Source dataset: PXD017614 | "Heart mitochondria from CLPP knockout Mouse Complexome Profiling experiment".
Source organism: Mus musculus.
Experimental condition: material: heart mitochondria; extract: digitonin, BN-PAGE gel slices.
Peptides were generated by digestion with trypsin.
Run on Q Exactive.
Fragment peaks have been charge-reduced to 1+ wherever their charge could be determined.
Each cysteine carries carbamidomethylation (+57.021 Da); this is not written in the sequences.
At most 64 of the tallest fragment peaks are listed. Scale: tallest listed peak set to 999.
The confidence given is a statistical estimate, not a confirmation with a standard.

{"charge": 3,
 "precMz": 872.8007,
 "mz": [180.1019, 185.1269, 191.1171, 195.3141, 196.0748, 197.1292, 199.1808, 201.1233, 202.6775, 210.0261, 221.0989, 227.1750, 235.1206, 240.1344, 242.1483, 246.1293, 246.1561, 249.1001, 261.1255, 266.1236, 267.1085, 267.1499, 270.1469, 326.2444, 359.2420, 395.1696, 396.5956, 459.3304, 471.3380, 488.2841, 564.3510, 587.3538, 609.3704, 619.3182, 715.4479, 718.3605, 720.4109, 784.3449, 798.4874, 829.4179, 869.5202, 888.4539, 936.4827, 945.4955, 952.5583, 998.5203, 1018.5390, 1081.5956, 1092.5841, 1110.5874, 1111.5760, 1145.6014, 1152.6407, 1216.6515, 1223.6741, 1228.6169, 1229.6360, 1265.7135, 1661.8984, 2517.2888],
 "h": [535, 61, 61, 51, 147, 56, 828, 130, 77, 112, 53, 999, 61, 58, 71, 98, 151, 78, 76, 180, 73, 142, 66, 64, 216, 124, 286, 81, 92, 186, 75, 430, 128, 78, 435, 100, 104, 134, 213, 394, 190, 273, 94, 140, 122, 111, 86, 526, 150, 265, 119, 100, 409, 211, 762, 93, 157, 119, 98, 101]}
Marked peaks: 185.1269: int LA; 199.1808: a2; 227.1750: b2; 246.1561: y2; 249.1001: int EH-H2O; 266.1236: int HQ; 267.1085: int EH; 326.2444: b3; 359.2420: y3; 395.1696: int EHQ; 488.2841: y4; 587.3538: y5; 715.4479: y6; 720.4109: b6; 798.4874: y7-CH4SO; 869.5202: y8-CH4SO; 1092.5841: b10-H2O; 1110.5874: b10; 1145.6014: y10-CH4SO; 1223.6741: b11
Sequence: LLVEHQGVSFLLAEM(+15.99)AM(+15.99)KVELAR
Confidence in the match: fairly confident, 90%
Modifications: oxidation on M15 and oxidation on M17 | Elemental formula: C116H194N30O34S2 | Error: -0.5 ppm | Share of listed intensity explained: 49% | Cleavages seen: 10 of 22 | Protein: Medium-chain specific acyl-CoA dehydrogenase, mitochondrial (Acadm, P45952) | Protein's organism: Mus musculus